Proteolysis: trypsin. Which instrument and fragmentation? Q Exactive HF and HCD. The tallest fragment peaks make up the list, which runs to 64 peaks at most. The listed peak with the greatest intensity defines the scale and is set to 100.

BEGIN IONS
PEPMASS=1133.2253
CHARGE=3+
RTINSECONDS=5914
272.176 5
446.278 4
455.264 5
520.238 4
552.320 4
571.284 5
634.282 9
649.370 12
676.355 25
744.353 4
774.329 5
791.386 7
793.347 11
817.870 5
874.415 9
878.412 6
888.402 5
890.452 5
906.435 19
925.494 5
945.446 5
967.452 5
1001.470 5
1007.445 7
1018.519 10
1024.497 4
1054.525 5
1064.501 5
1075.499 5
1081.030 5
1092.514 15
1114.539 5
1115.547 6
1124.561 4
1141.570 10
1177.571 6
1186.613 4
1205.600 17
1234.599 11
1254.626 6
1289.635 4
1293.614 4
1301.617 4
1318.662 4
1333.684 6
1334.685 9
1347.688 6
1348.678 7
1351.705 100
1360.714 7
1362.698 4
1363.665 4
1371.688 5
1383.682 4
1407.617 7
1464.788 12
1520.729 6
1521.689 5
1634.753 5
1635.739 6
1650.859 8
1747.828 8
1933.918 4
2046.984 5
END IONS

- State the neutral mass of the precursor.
  3396.654 Da, the result of (m/z minus 1.00728) times 3.

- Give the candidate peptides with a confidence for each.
  FDKENPFEGLDDINLWIPLSENHDIWIK
Estimated probability: 99%

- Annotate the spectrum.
  446.278 y3
520.238 b4
571.284 y9++
634.282 b5
676.355 y11++
817.870 b14++
874.415 b15++
878.412 b7
925.494 y7
967.452 b16++
1007.445 b8
1054.525 y8
1141.570 y9
1177.571 b10
1254.626 y10
1333.684 y11-H2O
1334.685 y11-NH3
1351.705 y11
1407.617 b12
1464.788 y12
1634.753 b14
1650.859 y13
1747.828 b15
1933.918 b16
2046.984 b17

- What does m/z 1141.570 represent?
  m/z 1141.570 is identified as y9, representing the last 9 residues (SENHDIWIK), charge 1+.

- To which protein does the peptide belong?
  Serine-protein kinase ATM (ATM, Q13315), residues 1780 to 1807.

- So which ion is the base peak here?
  Assignment for m/z 1351.705: y11, i.e. the last 11 residues (PLSENHDIWIK), charge 1+.

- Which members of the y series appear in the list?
  y3, y7, y8, y9, y10, y11, y12 and y13.